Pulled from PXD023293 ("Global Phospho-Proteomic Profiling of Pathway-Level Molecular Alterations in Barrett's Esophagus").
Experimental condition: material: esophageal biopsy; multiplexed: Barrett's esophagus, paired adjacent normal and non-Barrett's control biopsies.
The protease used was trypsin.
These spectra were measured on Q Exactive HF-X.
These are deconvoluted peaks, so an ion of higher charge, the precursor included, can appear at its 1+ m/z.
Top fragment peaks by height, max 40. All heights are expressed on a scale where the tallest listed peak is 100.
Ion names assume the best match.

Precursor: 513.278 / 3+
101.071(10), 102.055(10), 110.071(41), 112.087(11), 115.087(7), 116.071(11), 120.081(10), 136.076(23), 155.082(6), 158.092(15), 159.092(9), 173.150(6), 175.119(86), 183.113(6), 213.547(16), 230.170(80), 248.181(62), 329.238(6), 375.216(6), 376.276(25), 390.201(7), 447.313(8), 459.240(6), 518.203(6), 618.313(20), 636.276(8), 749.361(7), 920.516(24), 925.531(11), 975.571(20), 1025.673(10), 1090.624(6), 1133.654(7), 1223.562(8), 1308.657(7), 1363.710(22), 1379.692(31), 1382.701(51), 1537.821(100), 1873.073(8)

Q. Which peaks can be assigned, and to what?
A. immonium R-NH3 at 112.09 | y(1)-NH3 at 158.09 | immonium W at 159.09 | y(1) at 175.12 | cleaved tag at 230.17 | b(1) at 390.20 | b(3) at 618.31 | y(5) at 920.52 | b(4) at 975.57 | b(7) at 1363.71 | prec at 1537.82

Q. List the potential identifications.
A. (tmt)-C(cam)IDK(tmt)WSDR (95%)